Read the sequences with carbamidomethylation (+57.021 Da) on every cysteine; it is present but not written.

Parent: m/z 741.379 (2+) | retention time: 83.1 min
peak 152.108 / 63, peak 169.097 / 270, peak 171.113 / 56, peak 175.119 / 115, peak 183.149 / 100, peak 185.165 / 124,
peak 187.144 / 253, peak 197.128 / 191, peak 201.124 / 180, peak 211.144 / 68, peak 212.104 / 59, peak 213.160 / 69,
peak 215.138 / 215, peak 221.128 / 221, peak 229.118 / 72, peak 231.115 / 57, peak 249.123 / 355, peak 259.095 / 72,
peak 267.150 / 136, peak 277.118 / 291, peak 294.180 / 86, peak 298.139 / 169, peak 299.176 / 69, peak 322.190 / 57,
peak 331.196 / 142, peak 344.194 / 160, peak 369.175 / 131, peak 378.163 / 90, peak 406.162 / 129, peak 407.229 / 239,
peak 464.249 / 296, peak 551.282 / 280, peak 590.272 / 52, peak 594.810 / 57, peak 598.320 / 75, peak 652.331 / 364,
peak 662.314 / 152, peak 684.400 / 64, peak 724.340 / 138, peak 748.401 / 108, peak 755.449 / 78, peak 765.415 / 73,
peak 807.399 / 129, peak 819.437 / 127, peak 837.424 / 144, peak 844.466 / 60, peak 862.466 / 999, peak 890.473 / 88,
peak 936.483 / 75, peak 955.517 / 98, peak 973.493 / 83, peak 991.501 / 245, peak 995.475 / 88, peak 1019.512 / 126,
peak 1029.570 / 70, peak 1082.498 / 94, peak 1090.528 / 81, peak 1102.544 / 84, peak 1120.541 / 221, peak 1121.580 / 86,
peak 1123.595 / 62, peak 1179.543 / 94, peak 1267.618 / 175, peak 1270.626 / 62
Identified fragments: 407.229 = y(3) +PYK | 464.249 = y(4) +G | 551.282 = y(5) +S | 652.331 = y(6) +T | 765.415 = y(7) +I | 862.466 = y(8) +P | 991.501 = y(9) +E | 1120.541 = y(10) +E | 1267.618 = y(11) +F | 215.138 = b(2) +LT | 844.466 = y(8)-H2O | 973.493 = y(9)-H2O | 1102.544 = y(10)-H2O | 197.128 = b(2)-H2O | 344.194 = b(3)-H2O | 187.144 = a(2) | 183.149 = internal PI-CO | 211.144 = internal PI | 221.128 = internal TF-CO | 231.115 = internal TF-H2O | 249.123 = internal TF | 277.118 = internal FE | 378.163 = internal TFE | 406.162 = internal FEE
Likeliest peptide: LTFEEPITSGPYK, firm, 99%
Chemical formula: C69H104N14O22
Theoretical neutral mass: 1480.7450 Da
Intensity explained: 57%
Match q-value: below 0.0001
Source protein: ABC superfamily transporter subunit (Periplasmic-binding component) (yejA, Q1LLF1)
Location: 259-271
Taxon: Cupriavidus metallidurans
Order not shown by the fragments: L1-T2, P11-K13

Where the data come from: Taxonomy: Cupriavidus metallidurans CH34. Recorded for this sample: medium: Tris-buffered mineral salt medium with sodium gluconate. Protein cleavage by trypsin. Instrument used: Orbitrap Exploris 480. Fragmentation used: HCD.